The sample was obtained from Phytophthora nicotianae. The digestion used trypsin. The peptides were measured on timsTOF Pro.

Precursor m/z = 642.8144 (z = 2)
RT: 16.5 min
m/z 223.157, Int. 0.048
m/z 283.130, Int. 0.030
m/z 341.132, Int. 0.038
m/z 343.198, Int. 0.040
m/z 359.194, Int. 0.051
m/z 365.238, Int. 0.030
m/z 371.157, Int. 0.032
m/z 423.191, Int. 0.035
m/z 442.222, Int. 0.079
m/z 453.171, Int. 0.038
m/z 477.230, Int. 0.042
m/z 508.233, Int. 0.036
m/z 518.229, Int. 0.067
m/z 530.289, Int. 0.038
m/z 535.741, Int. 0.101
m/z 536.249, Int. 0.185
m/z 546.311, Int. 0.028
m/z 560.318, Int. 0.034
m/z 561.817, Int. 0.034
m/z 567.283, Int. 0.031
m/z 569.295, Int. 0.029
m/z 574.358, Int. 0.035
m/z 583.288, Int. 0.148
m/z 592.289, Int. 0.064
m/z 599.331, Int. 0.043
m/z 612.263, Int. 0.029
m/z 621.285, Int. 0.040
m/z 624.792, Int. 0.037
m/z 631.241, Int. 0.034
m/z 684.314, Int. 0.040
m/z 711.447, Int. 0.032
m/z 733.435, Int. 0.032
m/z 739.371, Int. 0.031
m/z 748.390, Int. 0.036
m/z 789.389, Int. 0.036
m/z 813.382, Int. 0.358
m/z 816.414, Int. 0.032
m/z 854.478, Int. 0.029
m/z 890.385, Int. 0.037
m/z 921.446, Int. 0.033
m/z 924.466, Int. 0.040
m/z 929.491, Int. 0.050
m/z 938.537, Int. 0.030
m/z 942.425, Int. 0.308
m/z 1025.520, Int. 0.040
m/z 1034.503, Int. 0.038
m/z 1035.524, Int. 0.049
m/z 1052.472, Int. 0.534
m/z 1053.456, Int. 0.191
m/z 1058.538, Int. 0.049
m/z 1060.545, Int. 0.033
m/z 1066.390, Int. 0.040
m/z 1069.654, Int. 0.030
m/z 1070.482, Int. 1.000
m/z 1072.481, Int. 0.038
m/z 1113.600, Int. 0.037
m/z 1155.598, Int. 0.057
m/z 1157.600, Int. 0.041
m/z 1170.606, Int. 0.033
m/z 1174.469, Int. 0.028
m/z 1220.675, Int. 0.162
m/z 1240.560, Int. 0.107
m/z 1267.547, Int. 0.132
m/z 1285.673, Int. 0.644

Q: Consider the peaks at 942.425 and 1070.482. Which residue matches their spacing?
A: Between the peaks lies a gap of 128.057, matching glutamine (Q), for which the residue mass is 128.059.

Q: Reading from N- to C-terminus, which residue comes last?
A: K, lysine.

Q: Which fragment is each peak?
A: 343.20 b3 | 535.74 y9^2+ | 583.29 y5 | 592.29 y10^2+ | 684.31 b6-H2O | 813.38 y7 | 942.43 y8 | 1052.47 y9-H2O | 1053.46 y9-NH3 | 1070.48 y9

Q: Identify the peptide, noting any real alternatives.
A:
1) TIQETEAAYMK - firm, 99%

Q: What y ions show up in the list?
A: y5, y7, y8, y9 and y10.

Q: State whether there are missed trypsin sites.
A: No site was missed.

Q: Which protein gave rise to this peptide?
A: 13 kDa deflagellation-inducible protein (AM587_10004286, W2GZA1), residues 74 to 84.